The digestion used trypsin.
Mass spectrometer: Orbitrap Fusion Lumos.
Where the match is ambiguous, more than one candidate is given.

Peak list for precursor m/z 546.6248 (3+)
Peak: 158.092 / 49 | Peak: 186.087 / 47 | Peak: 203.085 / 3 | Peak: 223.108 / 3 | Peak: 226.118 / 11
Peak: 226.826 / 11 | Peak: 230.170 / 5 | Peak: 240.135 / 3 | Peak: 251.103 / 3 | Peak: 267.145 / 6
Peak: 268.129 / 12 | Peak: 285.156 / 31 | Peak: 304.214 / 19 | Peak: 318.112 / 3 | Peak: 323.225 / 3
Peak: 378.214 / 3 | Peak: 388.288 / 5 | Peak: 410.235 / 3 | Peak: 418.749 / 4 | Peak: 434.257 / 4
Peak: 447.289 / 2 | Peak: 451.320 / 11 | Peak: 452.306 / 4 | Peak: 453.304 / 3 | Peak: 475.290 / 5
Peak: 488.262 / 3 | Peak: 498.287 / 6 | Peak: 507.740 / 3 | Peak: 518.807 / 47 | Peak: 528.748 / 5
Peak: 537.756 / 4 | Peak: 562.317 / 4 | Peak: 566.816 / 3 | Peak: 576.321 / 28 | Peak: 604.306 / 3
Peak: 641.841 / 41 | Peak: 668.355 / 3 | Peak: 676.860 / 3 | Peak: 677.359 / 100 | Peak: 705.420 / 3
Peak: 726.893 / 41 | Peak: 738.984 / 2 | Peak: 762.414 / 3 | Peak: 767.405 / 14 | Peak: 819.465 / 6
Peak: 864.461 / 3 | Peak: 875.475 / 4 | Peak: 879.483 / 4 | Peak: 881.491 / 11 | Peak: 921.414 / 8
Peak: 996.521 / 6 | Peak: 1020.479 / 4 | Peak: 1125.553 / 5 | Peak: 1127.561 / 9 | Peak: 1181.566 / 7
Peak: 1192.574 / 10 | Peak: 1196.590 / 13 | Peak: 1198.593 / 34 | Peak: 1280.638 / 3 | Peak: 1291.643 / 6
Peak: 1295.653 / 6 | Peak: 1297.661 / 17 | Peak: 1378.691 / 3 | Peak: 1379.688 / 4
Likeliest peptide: NAVAMDSLNDRK[+304.2071]
Conf.: 0.99
Formula: C61[13C]7H117N19[15N]2O23S
Calculated monoisotopic mass: 1636.8527 Da
Precursor mass error: -0.1 ppm
Backbone bonds with an ion: 10 of 11
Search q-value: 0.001
Organism: Bdellovibrio bacteriovorus
Neutral mass: 1636.853 Da
Order not fixed by the main ion series: N9-D10
Annotated peaks:
677.359: y9(2+)
158.092: a2
518.807: y6(2+)
186.087: b2
641.841: y8(2+)
726.893: y10(2+)
285.156: b3
576.321: y7(2+)
304.214: y2(2+)
268.129: b3-NH3
451.320: y1
819.465: y4-NH3
267.145: b3-H2O
475.290: y5(2+)
418.749: y4(2+)
705.420: y3-NH3
668.355: y9-H2O(2+)
762.414: y11(2+)
410.235: y4-NH3(2+)
318.112: internal-AMD
203.085: internal-AM